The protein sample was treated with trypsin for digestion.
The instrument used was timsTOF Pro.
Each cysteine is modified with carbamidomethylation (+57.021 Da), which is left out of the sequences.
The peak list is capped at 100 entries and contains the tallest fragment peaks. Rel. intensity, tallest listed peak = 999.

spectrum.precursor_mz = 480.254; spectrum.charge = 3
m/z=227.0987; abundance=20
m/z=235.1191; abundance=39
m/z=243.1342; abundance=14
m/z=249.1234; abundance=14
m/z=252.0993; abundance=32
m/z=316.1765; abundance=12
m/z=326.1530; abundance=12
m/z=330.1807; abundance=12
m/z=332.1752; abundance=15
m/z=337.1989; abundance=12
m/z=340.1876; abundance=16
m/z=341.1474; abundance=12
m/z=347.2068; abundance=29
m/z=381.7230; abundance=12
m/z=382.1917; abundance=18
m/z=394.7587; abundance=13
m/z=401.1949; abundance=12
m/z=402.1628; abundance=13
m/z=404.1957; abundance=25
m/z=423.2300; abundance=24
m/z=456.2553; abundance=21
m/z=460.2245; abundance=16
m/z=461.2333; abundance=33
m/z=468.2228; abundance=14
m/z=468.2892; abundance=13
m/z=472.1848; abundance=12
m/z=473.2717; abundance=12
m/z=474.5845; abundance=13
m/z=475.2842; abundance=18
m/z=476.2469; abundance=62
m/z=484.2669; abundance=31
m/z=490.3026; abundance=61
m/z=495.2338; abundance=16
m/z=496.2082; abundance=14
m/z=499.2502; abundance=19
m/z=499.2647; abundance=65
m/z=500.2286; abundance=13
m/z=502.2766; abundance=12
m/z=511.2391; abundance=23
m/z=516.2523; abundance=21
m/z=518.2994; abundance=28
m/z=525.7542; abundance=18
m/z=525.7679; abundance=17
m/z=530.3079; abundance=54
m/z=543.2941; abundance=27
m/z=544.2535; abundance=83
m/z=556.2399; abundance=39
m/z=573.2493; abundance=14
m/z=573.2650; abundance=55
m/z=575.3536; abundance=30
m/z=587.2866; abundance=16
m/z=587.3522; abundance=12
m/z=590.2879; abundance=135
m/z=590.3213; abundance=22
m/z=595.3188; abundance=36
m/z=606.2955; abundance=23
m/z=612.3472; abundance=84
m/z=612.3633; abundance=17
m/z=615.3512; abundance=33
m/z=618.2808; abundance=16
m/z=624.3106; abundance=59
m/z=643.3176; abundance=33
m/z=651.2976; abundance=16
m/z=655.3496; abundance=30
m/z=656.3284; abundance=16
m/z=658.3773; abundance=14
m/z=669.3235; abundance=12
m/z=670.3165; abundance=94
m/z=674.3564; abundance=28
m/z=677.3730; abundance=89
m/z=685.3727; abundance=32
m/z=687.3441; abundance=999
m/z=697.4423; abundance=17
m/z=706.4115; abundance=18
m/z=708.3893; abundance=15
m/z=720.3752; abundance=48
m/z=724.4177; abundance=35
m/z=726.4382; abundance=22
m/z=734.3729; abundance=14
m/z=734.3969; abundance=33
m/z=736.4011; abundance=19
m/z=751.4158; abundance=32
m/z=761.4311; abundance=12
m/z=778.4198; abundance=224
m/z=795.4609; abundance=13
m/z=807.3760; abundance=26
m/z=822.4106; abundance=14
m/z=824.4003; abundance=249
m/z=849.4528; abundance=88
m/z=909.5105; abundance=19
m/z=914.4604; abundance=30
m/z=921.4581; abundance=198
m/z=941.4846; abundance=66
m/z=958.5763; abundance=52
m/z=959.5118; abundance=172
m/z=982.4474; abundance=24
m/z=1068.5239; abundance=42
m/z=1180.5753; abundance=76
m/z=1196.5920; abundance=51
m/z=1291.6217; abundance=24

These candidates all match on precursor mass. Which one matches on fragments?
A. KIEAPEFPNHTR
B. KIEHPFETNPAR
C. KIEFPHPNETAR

Answer: C
Series b and y, matched ions: 3 for A, 2 for B and 11 for C.

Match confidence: 99%
Fragment matches: y3 at 347.2068 | y4 at 476.2469 | y5 at 590.2879 | y6 at 687.3441 | y7 at 824.4003 | y8 at 921.4581 | y8²⁺ at 461.2333 | y9 at 1068.5239 | b4 at 518.2994 | b5 at 615.3512 | b7 at 849.4528 | y3-NH3 at 330.1807 | y5-NH3 at 573.2650 | y6-H2O at 669.3235 | y6-NH3 at 670.3165 | y7-NH3 at 807.3760 | y7-NH3²⁺ at 404.1957 | y9-H2O²⁺ at 525.7542 | b6-H2O at 734.3969 | b11-NH3²⁺ at 624.3106 | a4 at 490.3026 | a5 at 587.3522 | prec-NH3³⁺ at 474.5845 | PH internal at 235.1191 | IE internal at 243.1342 | PHP internal at 332.1752 | PNE internal at 341.1474